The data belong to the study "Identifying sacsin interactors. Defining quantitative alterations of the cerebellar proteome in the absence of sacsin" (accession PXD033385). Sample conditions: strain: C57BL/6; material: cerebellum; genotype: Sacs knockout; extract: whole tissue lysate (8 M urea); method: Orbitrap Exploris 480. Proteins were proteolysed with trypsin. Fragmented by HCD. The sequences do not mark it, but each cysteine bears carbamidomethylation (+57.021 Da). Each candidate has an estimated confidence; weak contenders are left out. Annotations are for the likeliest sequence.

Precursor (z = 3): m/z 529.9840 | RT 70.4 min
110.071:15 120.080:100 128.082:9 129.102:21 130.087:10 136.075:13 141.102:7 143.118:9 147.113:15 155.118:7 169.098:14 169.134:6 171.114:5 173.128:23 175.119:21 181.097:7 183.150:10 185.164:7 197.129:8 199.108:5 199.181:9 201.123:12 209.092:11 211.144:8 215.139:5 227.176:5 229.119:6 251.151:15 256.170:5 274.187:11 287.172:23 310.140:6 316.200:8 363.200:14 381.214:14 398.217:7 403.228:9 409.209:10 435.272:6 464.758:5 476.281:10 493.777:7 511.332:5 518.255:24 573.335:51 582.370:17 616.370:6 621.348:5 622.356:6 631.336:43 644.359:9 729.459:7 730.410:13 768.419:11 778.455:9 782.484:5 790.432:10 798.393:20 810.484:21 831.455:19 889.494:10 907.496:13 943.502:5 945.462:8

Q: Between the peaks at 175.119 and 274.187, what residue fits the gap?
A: Taking the difference yields 99.068, in agreement with valine (V), residue mass 99.068.

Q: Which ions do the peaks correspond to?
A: [(175.119, "y1"), (274.187, "y2"), (316.200, "y5²⁺"), (778.455, "y6"), (907.496, "y7"), (511.332, "b4"), (256.170, "b4²⁺"), (582.370, "b5"), (810.484, "b7"), (381.214, "y6-NH3²⁺"), (889.494, "y7-H2O"), (782.484, "a7"), (120.080, "F immonium")]

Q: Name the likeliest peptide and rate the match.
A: RILQAVEFPFLVR (confidence 0.99)

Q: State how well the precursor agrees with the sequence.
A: Taking 529.9838 as the calculated m/z, the error equals +0.3 ppm.

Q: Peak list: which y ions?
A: y1, y2, y5, y6 and y7.

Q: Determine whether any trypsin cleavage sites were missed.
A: After R1; 1 in total.